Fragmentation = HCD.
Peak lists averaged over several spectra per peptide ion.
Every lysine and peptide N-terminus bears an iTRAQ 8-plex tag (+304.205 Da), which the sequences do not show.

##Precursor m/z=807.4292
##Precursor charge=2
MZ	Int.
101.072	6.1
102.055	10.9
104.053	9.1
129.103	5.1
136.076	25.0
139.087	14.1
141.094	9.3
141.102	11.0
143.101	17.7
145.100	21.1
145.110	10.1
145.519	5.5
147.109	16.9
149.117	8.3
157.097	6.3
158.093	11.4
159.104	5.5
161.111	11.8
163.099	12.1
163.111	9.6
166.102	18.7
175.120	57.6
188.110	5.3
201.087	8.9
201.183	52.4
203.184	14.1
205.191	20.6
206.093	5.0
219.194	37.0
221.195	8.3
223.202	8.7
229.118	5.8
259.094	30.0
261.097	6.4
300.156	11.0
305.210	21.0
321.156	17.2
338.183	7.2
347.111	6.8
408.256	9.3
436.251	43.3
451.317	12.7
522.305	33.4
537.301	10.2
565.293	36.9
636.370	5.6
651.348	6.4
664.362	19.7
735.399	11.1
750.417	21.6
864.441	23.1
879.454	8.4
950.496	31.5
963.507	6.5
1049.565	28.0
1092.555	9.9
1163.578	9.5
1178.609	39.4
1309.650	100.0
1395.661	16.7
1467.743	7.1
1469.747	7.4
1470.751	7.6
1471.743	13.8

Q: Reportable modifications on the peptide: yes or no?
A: The answer is no.

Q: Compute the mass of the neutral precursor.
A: 1612.844 Da, which is the difference m/z − 1.00728 multiplied by 2.

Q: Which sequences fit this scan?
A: MEVAEVEALYR
Chance of being right: 99%
Close rivals: none

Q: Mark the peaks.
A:
m/z 102.06: immonium E
m/z 104.05: immonium M
m/z 136.08: immonium Y
m/z 158.09: y1-NH3
m/z 175.12: y1
m/z 201.09: internal AE
m/z 229.12: internal EV
m/z 300.16: internal EVA
m/z 305.21: tag ion
m/z 321.16: y2-NH3
m/z 338.18: y2
m/z 408.26: a1
m/z 436.25: b1
m/z 522.31: y4
m/z 537.30: a2
m/z 565.29: b2
m/z 636.37: a3
m/z 651.35: y5
m/z 664.36: b3
m/z 735.40: b4
m/z 750.42: y6
m/z 864.44: b5
m/z 879.45: y7
m/z 950.50: y8
m/z 963.51: b6
m/z 1049.57: y9
m/z 1092.56: b7
m/z 1163.58: b8
m/z 1178.61: y10

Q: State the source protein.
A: Phosphoenolpyruvate synthase regulatory protein (ppsR, P0A8A4), residues 235 to 245.